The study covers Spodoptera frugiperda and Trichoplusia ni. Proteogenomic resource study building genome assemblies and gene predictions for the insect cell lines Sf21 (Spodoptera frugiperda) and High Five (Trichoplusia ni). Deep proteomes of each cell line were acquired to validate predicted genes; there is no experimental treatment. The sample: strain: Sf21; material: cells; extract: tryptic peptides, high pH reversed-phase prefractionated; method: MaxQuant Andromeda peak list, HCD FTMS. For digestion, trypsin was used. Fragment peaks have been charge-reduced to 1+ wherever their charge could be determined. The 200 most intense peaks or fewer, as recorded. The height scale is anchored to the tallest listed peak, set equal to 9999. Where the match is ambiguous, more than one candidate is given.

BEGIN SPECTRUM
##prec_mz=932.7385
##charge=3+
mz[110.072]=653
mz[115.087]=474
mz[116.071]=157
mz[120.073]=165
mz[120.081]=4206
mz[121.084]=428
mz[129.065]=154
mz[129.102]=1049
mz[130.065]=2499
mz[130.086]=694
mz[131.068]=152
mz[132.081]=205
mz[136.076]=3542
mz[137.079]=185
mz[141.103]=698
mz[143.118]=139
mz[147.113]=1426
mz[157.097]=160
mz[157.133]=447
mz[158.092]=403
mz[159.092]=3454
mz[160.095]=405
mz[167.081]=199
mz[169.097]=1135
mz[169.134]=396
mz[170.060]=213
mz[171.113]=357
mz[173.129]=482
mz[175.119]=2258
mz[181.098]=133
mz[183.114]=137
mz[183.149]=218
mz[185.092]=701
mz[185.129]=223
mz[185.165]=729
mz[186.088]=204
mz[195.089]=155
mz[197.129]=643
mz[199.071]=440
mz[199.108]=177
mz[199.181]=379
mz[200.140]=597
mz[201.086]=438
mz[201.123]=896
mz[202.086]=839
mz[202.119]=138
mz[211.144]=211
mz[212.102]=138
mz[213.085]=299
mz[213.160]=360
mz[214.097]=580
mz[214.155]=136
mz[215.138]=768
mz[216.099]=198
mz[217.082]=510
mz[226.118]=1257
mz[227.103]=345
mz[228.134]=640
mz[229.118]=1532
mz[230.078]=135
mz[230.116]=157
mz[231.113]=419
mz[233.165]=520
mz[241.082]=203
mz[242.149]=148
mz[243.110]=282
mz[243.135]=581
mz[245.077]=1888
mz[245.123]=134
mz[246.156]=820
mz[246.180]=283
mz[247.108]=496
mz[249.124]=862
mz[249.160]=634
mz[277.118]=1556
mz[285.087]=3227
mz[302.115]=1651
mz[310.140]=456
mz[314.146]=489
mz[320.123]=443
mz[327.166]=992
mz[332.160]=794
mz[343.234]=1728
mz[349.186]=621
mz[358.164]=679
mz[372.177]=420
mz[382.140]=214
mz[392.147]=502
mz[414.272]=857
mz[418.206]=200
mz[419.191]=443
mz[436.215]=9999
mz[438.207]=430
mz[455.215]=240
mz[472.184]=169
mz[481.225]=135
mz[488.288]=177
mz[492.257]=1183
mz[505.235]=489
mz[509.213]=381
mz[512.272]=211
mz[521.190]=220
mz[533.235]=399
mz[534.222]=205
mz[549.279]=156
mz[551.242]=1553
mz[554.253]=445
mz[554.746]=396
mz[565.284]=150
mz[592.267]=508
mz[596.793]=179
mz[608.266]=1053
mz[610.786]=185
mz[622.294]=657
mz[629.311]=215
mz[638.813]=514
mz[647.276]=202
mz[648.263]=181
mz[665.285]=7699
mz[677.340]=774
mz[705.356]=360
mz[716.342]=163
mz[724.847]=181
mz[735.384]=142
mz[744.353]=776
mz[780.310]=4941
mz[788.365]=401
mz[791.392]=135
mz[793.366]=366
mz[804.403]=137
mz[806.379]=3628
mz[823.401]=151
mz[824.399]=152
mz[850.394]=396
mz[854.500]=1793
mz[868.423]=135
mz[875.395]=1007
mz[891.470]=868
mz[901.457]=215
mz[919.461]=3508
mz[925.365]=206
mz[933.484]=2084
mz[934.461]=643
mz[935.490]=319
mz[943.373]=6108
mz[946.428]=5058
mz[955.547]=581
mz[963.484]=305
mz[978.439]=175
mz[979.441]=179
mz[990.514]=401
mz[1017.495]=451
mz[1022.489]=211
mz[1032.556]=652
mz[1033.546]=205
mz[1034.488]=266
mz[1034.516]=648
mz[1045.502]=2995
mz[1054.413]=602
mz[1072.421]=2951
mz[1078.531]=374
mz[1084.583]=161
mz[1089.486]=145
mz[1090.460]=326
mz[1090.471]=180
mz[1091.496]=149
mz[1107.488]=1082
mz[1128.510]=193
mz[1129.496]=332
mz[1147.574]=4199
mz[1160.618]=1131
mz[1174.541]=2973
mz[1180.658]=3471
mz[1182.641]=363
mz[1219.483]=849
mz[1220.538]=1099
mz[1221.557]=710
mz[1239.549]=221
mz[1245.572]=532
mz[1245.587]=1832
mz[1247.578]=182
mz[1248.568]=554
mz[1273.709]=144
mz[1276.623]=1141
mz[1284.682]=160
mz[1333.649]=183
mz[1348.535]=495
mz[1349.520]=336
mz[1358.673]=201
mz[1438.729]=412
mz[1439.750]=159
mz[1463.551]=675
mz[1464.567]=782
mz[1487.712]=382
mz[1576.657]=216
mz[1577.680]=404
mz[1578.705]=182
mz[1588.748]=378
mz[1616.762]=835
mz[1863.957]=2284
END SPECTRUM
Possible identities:
1. WDPSIGHGQEIIDEFEYDGGN[Deamidated]SSSR: confident, 99%
Chemical formula: C120H170N32O46
Calculated monoisotopic mass: 2795.1947 Da
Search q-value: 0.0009
Precursor neutral mass: 2795.194 Da
Fragment ions:
110.072 → imm H
120.081 → imm F
121.084 → imm F M+1
136.076 → imm Y
137.079 → imm Y M+1
158.092 → y_1-NH3
159.092 → imm W
160.095 → imm W M+1
175.119 → y_1
230.078 → internal DGG
245.123 → y_2-NH3
302.115 → b_2
332.160 → y_3-NH3
349.186 → y_3
358.164 → internal IDE
392.147 → internal DEF
418.206 → y_4-H2O
419.191 → y_4-NH3
436.215 → y_4
472.184 → y_9++
492.257 → internal PSIGH
521.190 → internal DEFE
533.235 → y_5-H2O
534.222 → y_5-NH3
549.279 → internal PSIGHG
551.242 → y_5
554.253 → b_10++
608.266 → y_6
610.786 → b_11++
647.276 → y_7-H2O
648.263 → y_7-NH3
665.285 → y_7
716.342 → b_13-NH3++
724.847 → b_13++
780.310 → y_8
793.366 → b_7
850.394 → b_8
925.365 → y_9-H2O
943.373 → y_9
978.439 → b_9
979.441 → b_9 M+1
1054.413 → y_10-H2O
1072.421 → y_10
1089.486 → b_10-H2O
1090.460 → b_10-NH3
1107.488 → b_10
1219.483 → y_11
1239.549 → y_23-NH3++
1333.649 → b_12
1348.535 → y_12
1463.551 → y_13
1576.657 → y_14